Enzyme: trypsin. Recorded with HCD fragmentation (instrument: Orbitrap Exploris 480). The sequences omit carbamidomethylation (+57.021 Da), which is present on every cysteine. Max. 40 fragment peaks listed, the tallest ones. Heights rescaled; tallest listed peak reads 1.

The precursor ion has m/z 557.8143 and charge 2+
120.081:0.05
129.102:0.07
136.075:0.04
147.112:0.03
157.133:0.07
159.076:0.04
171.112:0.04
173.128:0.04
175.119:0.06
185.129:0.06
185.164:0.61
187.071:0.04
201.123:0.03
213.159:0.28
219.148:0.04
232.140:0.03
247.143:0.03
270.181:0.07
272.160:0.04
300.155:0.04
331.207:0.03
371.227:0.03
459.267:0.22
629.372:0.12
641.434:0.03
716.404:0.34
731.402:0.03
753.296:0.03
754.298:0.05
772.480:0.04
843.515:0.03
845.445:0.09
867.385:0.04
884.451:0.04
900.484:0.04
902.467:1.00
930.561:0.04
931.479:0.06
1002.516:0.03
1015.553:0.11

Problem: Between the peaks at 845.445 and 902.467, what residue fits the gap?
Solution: The interval measures 57.022 and matches glycine (G), residue mass 57.021.

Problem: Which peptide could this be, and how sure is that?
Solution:
* VLGESAVGAGVR, 99%

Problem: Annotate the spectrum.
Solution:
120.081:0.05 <n/a>
129.102:0.07 <n/a>
136.075:0.04 <n/a>
147.112:0.03 <n/a>
157.133:0.07 <n/a>
159.076:0.04 <internal SA>
171.112:0.04 <internal LG>
173.128:0.04 <n/a>
175.119:0.06 <y1>
185.129:0.06 <n/a>
185.164:0.61 <a2>
187.071:0.04 <internal GE>
201.123:0.03 <n/a>
213.159:0.28 <b2>
219.148:0.04 <n/a>
232.140:0.03 <n/a>
247.143:0.03 <n/a>
270.181:0.07 <b3>
272.160:0.04 <n/a>
300.155:0.04 <internal LGE>
331.207:0.03 <y3>
371.227:0.03 <n/a>
459.267:0.22 <y5>
629.372:0.12 <y7>
641.434:0.03 <n/a>
716.404:0.34 <y8>
731.402:0.03 <n/a>
753.296:0.03 <n/a>
754.298:0.05 <n/a>
772.480:0.04 <n/a>
843.515:0.03 <n/a>
845.445:0.09 <y9>
867.385:0.04 <n/a>
884.451:0.04 <y10-H2O>
900.484:0.04 <n/a>
902.467:1.00 <y10>
930.561:0.04 <n/a>
931.479:0.06 <n/a>
1002.516:0.03 <n/a>
1015.553:0.11 <y11>

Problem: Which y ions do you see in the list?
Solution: y1, y3, y5, y7, y8, y9, y10 and y11.

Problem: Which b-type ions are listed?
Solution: b2 and b3.

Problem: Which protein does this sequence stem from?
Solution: Alanine--tRNA ligase (alaS, Q1MFZ9, Rhizobium johnstonii), residues 690 to 701 (not unique: other genes encoding it, 1).

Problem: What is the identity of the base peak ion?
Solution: mz=902.467; ion=y10; description=the last 10 residues (GESAVGAGVR), charge 1+